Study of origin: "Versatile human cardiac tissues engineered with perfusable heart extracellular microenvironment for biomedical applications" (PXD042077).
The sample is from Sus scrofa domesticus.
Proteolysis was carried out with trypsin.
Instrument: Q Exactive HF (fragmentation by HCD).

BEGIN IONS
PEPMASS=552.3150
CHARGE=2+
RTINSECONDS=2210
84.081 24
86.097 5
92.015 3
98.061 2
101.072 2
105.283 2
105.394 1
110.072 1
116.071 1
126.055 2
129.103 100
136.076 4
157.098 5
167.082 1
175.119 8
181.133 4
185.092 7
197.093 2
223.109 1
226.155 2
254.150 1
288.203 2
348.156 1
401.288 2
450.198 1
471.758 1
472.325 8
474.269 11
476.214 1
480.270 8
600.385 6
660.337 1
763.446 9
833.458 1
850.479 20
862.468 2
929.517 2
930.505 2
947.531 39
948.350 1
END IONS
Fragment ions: 175.119 = y1+ +R | 288.203 = y2+ +L | 401.288 = y3+ +L | 472.325 = y4+ +A | 600.385 = y5+ +Q | 763.446 = y6+ +Y | 850.479 = y7+ +S | 947.531 = y8+ +P | 474.269 = y8++ | 157.098 = b1+ +[+57.0215]-V | 254.150 = b2+ +P | 929.517 = b8+ | 833.458 = y7-NH3+ | 930.505 = y8-NH3+ | 129.103 = a1+ | 226.155 = a2+ | 167.082 = internal PS-H2O | 185.092 = internal PS | 348.156 = internal PSY | 450.198 = internal SYQA | 476.214 = internal PSYQ | 660.337 = internal PSYQAL | 86.097 = L/I immonium | 101.072 = Q immonium | 136.076 = Y immonium
First choice: [+57.0215]-VPSYQALLR (0.85)
PTMs: carbamidomethylation on the N-terminus | Chemical formula: C50H82N14O14 | Error: +1.8 ppm | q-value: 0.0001 | Precursor neutral mass: 1102.615 Da